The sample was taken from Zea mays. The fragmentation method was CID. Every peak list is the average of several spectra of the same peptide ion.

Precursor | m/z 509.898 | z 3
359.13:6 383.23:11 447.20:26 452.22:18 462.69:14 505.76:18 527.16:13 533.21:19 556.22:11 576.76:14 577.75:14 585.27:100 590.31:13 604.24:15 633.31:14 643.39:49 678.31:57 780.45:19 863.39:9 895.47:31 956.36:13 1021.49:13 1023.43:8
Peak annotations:
383.23: y3+
527.16: C[Carbamidomethyl]NDH internal
576.76: y9-NH3++
585.27: y9++
643.39: y5+
678.31: y10++
780.45: y6+
895.47: y7+
Suggested sequence: GDWC[Carbamidomethyl]NDHFLHVK (prob. 0.99)
Mods: carbamidomethylation on C4 | Theoretical neutral mass: 1526.6725 Da | Explained intensity: 58% | Cleavages seen: 6 of 11 | Order not shown by the fragments: G1-D2, C4-N5, F8-L9, H10-K12